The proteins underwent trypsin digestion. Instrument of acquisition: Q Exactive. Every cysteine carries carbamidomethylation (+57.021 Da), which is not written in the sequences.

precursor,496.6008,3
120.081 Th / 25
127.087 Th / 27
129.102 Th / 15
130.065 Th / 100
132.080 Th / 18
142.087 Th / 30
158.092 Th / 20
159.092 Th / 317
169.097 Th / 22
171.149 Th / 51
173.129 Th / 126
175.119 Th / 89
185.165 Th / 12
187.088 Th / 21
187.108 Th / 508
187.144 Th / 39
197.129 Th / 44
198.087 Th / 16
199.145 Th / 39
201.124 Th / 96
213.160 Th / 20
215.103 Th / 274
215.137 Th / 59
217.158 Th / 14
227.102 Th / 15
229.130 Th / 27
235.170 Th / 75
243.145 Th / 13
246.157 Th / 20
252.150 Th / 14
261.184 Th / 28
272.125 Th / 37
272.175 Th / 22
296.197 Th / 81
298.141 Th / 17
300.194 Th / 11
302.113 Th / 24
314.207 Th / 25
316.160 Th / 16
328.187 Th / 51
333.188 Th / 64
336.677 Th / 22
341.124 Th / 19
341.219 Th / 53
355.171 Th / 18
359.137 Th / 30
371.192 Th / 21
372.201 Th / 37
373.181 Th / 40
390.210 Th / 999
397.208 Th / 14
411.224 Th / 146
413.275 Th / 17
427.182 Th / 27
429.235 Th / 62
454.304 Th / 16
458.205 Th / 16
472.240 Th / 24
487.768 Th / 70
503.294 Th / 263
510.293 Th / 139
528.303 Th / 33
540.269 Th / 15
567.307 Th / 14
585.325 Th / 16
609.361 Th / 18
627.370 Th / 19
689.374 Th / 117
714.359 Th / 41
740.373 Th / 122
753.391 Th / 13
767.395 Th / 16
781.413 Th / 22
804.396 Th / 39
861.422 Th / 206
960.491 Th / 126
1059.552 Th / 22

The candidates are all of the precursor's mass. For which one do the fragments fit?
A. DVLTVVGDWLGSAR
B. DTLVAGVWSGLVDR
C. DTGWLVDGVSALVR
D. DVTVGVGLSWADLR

DVLTVVGDWLGSAR, candidate A. Per candidate, the matched b and y ions number 16 for A, 3 for B, 1 for C and 4 for D.

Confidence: near certain
Matched peaks: y1-NH3 = 158.092, immonium W = 159.092, internal VV-CO = 171.149, internal TV-CO = 173.129, y1 = 175.119, internal VL-CO = 185.165, a2 = 187.108, internal LT-CO = 187.144, internal LT-H2O = 197.129, internal VV = 199.145, internal TV = 201.124, internal VL = 213.160, b2 = 215.103, internal LT = 215.137, y2-NH3 = 229.130, y5-H2O^2 = 243.145, y2 = 246.157, y5^2 = 252.150, internal VGD = 272.125, internal VLT-H2O = 296.197, a3 = 300.194, internal DW = 302.113, internal VLT = 314.207, y3-NH3 = 316.160, b3 = 328.187, y3 = 333.188, y6-NH3^2 = 336.677, internal GDW = 359.137, internal VVGD = 371.192, y4-H2O = 372.201, y4-NH3 = 373.181, y4 = 390.210, b4-H2O = 411.224, internal VLTV = 413.275, b4 = 429.235, internal VGDW = 458.205, y9-NH3^2 = 472.240, y5 = 503.294, b5-H2O = 510.293, b5 = 528.303, b6-H2O = 609.361, b6 = 627.370, y6 = 689.374, b8-H2O = 781.413, y7 = 804.396, y8 = 861.422, y9 = 960.491, y10 = 1059.552